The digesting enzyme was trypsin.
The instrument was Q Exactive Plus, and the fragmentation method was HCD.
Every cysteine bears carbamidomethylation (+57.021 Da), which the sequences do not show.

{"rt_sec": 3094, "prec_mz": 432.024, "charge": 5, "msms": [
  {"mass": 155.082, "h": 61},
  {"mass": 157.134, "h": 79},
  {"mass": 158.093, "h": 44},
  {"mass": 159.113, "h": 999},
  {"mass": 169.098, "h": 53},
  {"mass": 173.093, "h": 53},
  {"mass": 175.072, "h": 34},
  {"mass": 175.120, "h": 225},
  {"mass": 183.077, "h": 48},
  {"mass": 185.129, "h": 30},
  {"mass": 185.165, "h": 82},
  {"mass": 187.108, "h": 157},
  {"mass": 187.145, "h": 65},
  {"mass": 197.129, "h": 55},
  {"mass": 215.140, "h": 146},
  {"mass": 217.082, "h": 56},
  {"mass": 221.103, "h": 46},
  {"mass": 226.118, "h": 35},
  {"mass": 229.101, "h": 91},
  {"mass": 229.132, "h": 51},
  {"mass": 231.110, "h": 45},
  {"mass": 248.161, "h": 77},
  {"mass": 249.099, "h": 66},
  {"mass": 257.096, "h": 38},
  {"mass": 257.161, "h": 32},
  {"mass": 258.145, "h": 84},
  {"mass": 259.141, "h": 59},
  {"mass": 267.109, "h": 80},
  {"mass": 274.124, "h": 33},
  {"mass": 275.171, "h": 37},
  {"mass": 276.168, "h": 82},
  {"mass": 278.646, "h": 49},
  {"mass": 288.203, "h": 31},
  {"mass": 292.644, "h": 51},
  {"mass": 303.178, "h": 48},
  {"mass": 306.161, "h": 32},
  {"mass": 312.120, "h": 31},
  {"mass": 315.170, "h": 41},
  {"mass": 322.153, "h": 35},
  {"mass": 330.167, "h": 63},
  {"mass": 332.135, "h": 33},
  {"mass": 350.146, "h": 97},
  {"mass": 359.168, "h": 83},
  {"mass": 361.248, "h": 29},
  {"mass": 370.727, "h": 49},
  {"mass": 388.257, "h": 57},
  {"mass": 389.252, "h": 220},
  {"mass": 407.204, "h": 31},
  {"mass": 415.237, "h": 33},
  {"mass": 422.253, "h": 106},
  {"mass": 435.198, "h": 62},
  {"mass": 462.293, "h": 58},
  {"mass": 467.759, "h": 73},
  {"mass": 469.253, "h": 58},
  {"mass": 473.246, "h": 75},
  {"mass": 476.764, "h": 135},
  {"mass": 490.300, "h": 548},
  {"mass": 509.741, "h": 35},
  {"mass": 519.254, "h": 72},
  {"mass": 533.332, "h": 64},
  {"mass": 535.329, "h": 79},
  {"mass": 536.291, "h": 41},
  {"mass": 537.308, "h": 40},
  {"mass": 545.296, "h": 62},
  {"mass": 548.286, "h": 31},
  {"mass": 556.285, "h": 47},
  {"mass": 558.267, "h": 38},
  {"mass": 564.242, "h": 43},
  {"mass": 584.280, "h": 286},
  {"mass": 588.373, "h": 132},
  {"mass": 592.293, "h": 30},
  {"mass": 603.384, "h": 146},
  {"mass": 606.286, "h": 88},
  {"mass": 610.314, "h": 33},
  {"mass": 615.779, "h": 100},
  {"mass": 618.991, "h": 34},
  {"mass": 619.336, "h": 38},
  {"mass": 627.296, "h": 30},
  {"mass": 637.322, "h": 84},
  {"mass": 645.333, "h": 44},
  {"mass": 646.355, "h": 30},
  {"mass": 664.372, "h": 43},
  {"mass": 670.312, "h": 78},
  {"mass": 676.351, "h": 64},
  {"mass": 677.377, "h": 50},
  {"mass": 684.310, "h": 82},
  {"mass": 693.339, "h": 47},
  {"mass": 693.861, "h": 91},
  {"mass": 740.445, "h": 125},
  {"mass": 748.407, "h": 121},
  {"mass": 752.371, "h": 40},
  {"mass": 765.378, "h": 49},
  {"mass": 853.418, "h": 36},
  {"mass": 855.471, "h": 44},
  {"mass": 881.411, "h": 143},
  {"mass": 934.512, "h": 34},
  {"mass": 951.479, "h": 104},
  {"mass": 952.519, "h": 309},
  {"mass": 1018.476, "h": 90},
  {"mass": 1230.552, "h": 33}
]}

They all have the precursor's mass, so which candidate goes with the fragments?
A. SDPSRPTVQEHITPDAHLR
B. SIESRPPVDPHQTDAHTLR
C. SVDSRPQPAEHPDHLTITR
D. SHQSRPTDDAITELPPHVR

(C)
b and y ions matched: 3 for A, 4 for B, 15 for C and 3 for D.

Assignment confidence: firm, 99%
Assigned peaks: y1-NH3 158.093; a2 159.113; b2-H2O 169.098; y1 175.120; b2 187.108; LT-CO internal 187.145; LT-H2O internal 197.129; LT internal 215.140; PQ internal 226.118; EH-H2O internal 249.099; y2-NH3 259.141; EH internal 267.109; y2 276.168; HPD internal 350.146; DSR internal 359.168; y6++ 370.727; y3 389.252; PAEH internal 435.198; y8-H2O++ 467.759; SRPQ internal 469.253; y8++ 476.764; y4 490.300; y9-H2O++ 536.291; y9++ 545.296; y5 603.384; y16+++ 618.991; y11++ 645.333; y12++ 693.861; y6 740.445; b7-H2O 752.371; y7 855.471; y8-H2O 934.512; y8 952.519